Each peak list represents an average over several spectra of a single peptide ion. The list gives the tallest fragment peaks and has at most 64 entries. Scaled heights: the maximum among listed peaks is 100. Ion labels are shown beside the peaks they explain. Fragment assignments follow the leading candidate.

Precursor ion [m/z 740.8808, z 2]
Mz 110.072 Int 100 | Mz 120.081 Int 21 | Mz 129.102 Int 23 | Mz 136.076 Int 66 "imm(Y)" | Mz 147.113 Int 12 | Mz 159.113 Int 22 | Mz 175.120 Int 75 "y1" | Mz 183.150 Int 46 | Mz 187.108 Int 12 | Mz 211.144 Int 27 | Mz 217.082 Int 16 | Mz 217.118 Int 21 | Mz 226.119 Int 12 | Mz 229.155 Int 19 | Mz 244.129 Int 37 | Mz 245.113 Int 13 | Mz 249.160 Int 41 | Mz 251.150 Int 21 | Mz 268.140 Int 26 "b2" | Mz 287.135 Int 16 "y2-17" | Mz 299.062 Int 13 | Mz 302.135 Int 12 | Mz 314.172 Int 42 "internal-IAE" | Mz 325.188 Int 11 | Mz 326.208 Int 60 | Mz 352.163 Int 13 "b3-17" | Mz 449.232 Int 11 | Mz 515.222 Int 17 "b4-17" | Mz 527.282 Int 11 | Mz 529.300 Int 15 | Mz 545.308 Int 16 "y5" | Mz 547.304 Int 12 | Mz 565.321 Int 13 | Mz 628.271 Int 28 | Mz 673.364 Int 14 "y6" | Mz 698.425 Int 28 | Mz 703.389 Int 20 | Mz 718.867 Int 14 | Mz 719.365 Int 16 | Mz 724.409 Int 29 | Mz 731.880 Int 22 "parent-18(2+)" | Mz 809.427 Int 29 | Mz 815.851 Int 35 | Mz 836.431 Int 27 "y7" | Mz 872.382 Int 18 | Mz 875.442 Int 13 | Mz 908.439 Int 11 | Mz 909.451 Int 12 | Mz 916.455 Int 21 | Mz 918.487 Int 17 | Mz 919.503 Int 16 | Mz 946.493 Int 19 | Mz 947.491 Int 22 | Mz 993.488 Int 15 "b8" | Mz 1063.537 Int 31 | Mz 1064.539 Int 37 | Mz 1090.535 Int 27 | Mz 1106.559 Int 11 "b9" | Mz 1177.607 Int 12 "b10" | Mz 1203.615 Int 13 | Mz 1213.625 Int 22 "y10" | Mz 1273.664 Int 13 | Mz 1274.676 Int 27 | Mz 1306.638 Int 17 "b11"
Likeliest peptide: E(pyro)RTYLYQGIAER
Match confidence: 0.99
Other candidates: none
Molecular formula: C66H101N19O20
Intensity explained: 27%
Protein match: Small heat shock protein IbpA (ibpA, P0C054)
Organism: Escherichia coli
Order not shown by the fragments: E1-R2, T3-L5

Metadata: Sample organism: Escherichia coli. Fragmentation was done with HCD.